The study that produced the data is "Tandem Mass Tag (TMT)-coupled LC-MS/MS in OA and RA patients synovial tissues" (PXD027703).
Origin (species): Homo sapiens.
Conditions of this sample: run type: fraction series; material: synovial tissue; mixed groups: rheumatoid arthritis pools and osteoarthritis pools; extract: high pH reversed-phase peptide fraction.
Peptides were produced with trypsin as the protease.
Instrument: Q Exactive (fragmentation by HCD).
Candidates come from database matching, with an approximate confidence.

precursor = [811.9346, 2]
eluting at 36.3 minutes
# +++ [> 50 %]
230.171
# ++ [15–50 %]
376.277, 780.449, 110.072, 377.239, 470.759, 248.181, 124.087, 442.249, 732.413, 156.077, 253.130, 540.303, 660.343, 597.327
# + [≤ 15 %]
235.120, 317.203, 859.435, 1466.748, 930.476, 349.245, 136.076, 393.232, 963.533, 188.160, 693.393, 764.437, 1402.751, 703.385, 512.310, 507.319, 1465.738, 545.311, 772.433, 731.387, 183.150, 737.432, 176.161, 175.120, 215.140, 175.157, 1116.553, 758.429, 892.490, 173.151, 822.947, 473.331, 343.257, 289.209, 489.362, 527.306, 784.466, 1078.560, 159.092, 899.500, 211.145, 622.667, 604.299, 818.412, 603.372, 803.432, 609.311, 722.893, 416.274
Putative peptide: [TMT6plex]-SVEDAQAWMK[TMT6plex]
Confidence: 0.99
Elemental formula: C66[13C]8H117N15[15N]2O21S
Precursor error: +0.4 ppm
Matched intensity: 37%
Backbone bonds with an ion: 9 of 9
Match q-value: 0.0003
Protein: Nesprin-3 (SYNE3, Q6ZMZ3)
Location: 12-21
Precursor neutral mass: 1621.855 Da
Residues the ladder does not order: none
Assignments: 159.092 (imm. W), 230.171 (tag ion), 289.209 (a1), 317.203 (b1), 376.277 (y1), 416.274 (b2), 507.319 (y2), 527.306 (b3-H2O), 545.311 (b3), 604.299 (y8++), 660.343 (b4), 693.393 (y3), 703.385 (a5), 731.387 (b5), 764.437 (y4), 803.432 (prec-NH3++), 859.435 (b6), 892.490 (y5), 930.476 (b7), 963.533 (y6), 1078.560 (y7), 1116.553 (b8)